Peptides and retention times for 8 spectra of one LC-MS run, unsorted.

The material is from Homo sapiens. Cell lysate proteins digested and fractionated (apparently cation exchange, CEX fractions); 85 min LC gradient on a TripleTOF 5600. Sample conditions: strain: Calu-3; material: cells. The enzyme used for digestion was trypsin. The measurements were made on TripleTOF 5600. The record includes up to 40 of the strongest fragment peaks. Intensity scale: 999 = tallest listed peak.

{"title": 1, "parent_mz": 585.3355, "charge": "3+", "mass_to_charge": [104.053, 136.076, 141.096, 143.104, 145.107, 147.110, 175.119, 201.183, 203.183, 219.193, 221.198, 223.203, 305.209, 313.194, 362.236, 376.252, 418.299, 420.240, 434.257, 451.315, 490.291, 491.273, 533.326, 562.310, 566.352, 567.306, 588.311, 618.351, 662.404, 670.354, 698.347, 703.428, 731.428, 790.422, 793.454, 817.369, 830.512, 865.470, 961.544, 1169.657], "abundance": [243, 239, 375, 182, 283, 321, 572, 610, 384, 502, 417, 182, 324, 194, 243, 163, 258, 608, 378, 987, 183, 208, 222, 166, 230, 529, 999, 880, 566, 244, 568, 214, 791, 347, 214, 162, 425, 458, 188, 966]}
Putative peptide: [iTRAQ8plex]-GQQLVMMPNK[iTRAQ8plex]
Estimated confidence: secure
Assignments: 451.315 y1 | 662.404 y3 | 793.454 y4 | 362.236 b1 | 490.291 b2 | 618.351 b3 | 731.428 b4 | 830.512 b5 | 961.544 b6 | 104.053 imm M
Recorded at 37.6 min

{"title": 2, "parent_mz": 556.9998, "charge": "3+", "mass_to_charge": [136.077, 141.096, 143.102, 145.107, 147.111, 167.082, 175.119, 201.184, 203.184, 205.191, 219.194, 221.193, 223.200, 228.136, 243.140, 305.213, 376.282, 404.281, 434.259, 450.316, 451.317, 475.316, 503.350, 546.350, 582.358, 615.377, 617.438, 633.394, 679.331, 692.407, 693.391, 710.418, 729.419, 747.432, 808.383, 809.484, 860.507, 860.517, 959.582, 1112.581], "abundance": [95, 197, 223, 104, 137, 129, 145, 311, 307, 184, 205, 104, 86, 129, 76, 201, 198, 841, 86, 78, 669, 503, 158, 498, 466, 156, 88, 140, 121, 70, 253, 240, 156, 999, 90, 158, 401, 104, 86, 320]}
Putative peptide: [iTRAQ8plex]-VAASNIVQMK[iTRAQ8plex]
Estimated confidence: secure
Assignments: 451.317 y1 | 582.358 y2 | 710.418 y3 | 809.484 y4 | 404.281 b1 | 475.316 b2 | 546.350 b3 | 633.394 b4 | 747.432 b5 | 860.517 b6 | 959.582 b7 | 692.407 y3-H2O | 693.391 y3-NH3 | 615.377 b4-H2O | 729.419 b5-H2O | 376.282 a1 | 228.136 internal-NI | 305.213 whole tag
Recorded at 38.2 min

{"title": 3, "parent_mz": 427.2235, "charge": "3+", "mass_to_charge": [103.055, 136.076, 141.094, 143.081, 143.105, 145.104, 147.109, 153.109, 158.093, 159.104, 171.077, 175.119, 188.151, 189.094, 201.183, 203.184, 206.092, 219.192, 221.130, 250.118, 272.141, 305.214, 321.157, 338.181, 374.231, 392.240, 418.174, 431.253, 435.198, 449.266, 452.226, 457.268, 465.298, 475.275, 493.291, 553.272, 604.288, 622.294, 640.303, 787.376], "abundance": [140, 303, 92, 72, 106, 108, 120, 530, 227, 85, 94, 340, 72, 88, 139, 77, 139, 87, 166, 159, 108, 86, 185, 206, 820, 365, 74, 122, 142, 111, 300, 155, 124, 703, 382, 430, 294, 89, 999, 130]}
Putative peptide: [iTRAQ8plex]-STFSTNYR
Estimated confidence: secure
Assignments: 175.119 y1 | 338.181 y2 | 452.226 y3 | 553.272 y4 | 640.303 y5 | 787.376 y6 | 392.240 b1 | 493.291 b2 | 158.093 y1-NH3 | 321.157 y2-NH3 | 435.198 y3-NH3 | 622.294 y5-H2O | 465.298 a2 | 136.076 imm Y | 305.214 whole tag
Recorded at 28.9 min

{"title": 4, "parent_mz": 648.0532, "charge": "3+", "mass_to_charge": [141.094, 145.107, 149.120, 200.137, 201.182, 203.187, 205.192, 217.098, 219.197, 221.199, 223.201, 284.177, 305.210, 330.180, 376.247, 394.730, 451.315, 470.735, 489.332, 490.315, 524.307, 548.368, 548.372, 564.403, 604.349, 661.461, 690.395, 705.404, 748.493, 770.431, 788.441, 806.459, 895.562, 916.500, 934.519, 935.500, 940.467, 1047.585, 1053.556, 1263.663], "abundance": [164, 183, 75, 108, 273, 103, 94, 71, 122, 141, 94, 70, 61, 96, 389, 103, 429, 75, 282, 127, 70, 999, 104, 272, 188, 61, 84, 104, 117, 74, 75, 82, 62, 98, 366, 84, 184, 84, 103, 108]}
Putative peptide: [iTRAQ8plex]-AIDTTQLFSLPK[iTRAQ8plex]
Estimated confidence: secure
Assignments: 451.315 y1 | 548.372 y2 | 661.461 y3 | 748.493 y4 | 895.562 y5 | 376.247 b1 | 489.332 b2 | 604.349 b3 | 705.404 b4 | 806.459 b5 | 934.519 b6 | 1047.585 b7 | 788.441 b5-H2O | 916.500 b6-H2O | 305.210 whole tag
Recorded at 49.9 min

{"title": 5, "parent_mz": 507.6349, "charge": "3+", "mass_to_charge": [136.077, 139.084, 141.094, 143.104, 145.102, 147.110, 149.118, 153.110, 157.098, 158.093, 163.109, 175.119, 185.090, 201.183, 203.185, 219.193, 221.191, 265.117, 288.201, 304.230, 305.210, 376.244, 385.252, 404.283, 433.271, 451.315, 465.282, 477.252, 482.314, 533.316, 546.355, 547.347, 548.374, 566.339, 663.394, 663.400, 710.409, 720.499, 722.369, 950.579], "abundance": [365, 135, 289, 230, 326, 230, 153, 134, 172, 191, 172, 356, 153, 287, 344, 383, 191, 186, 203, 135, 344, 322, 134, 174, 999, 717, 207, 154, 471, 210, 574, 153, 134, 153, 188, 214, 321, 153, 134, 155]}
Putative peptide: [iTRAQ8plex]-QLPSAGPDK[iTRAQ8plex]
Estimated confidence: secure
Assignments: 451.315 y1 | 566.339 y2 | 663.400 y3 | 433.271 b1 | 546.355 b2
Recorded at 30.0 min

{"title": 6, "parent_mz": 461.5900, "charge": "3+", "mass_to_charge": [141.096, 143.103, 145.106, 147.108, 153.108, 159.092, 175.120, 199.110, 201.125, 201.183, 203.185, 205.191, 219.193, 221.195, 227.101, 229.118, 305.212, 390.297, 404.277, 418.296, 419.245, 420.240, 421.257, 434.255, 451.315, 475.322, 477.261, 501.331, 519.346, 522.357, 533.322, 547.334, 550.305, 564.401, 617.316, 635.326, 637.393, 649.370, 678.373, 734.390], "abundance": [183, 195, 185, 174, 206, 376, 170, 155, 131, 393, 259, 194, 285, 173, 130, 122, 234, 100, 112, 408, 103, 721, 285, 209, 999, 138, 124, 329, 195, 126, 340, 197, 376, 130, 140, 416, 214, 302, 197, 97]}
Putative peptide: [iTRAQ8plex]-DGTGVVEFVR
Estimated confidence: secure
Assignments: 175.120 y1 | 421.257 y3 | 550.305 y4 | 649.370 y5 | 420.240 b1 | 477.261 b2 | 635.326 b4 | 734.390 b5 | 617.316 b4-H2O | 305.212 whole tag
Recorded at 38.1 min

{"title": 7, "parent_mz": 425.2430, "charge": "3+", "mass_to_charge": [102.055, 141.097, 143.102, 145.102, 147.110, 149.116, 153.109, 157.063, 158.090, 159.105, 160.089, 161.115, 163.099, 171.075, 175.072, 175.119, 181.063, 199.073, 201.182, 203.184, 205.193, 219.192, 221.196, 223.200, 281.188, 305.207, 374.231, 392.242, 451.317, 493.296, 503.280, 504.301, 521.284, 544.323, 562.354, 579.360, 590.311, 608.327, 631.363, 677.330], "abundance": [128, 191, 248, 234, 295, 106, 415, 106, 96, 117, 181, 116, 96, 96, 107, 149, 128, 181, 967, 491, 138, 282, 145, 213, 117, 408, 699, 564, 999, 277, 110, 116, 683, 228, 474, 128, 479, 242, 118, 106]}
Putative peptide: [iTRAQ8plex]-STDSGAK[iTRAQ8plex]
Estimated confidence: probable
Assignments: 451.317 y1 | 392.242 b1 | 493.296 b2 | 608.327 b3 | 562.354 y3-NH3 | 590.311 b3-H2O | 677.330 b4-H2O
Recorded at 18.1 min

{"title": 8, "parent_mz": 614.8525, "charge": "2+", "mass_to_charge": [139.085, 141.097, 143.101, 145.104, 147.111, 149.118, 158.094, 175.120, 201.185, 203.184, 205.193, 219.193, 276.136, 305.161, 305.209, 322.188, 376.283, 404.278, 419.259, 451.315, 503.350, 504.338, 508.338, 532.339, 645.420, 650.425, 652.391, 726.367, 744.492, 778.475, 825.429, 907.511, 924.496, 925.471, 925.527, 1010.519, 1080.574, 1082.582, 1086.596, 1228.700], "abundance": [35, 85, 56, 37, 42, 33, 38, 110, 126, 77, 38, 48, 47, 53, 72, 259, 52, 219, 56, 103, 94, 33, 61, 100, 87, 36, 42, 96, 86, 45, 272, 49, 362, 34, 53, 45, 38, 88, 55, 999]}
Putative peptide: [iTRAQ8plex]-VVFQEFR
Estimated confidence: secure
Assignments: 175.120 y1 | 322.188 y2 | 726.367 y5 | 825.429 y6 | 404.278 b1 | 503.350 b2 | 650.425 b3 | 778.475 b4 | 907.511 b5 | 158.094 y1-NH3 | 305.161 y2-NH3 | 376.283 a1 | 1228.700 precursor
Recorded at 42.9 min